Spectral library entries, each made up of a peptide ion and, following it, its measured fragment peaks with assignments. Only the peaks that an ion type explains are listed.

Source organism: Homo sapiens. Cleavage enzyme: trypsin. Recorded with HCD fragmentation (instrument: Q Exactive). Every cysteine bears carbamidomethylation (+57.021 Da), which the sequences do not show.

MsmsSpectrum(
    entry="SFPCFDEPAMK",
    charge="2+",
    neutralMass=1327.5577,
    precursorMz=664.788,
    mass_to_charge=[120.081,129.103,130.087,147.113,207.114,230.097,235.109,258.092,278.154,405.161,446.245,499.211,520.189,547.738,557.278,575.288,649.231,690.315,837.384,997.415,1094.468],
    h=[34,29,12,21,77,19,11,31,9,6,36,6,11,100,7,15,13,11,37,35,35],
    annotation=["imm F","y1-H2O","y1-NH3","y1","a2","int(PC-CO)","b2","int(PC)","y2","int(FPC)","y4","y8(2+)","int(PCFD)","y9(2+)","y5-H2O","y5","int(PCFDE)","y6","y7","y8","y9"]
)
Confidence: firm, 99%

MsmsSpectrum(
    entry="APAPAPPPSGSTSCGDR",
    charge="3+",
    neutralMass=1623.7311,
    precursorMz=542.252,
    mass_to_charge=[141.103,169.098,175.120,189.088,240.135,266.151,337.188,347.169,408.225,434.243,505.278,507.201,551.736,560.741,594.232,600.260,609.267,695.278,782.314,839.335,926.365,1005.408,1023.418],
    h=[49,100,67,14,35,19,41,21,81,16,62,34,26,22,50,55,13,22,13,27,40,21,34],
    annotation=["a2","b2","y1","int(ST)","b3","int(PAP)","b4","y3","b5","int(PAPAP)","b6","y4","y11-H2O(2+)","y11(2+)","y5","y12-H2O(2+)","y12(2+)","y6","y7","y8","y9","y10-H2O","y10"]
)
Confidence: firm, 98%

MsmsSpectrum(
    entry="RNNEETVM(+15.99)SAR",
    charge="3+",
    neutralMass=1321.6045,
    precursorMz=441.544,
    mass_to_charge=[158.093,175.120,246.157,271.152,290.151,333.189,368.169,372.670,385.196,416.227,480.225,486.244,514.238,515.296,579.294,615.287,616.342,626.256,643.282,680.343,716.335,726.319,744.329,843.396],
    h=[10,33,12,9,7,43,6,8,43,94,100,12,63,30,30,11,30,6,56,21,10,40,41,6],
    annotation=["y1-NH3","y1","y2","b2","y5(2+)","y3","b3-NH3","b6(2+)","b3","y4-CH4SO","y4","a4","b4","y5-CH4SO","y5","a5","y6-CH4SO","b5-NH3","b5","y6","a6","b6-H2O","b6","b7"]
)
Confidence: firm, 99%

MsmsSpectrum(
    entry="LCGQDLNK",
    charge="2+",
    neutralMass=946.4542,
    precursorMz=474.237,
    mass_to_charge=[129.103,130.087,147.113,244.130,246.128,261.157,274.122,301.115,374.241,417.693,465.234,674.349,834.377],
    h=[100,34,47,20,15,39,20,18,17,17,36,89,55],
    annotation=["y1-H2O","y1-NH3","y1","y2-NH3","a2","y2","b2","int(GQD)","y3","y7(2+)","precursor-H2O(2+)","y6","y7"]
)
Confidence: firm, 99%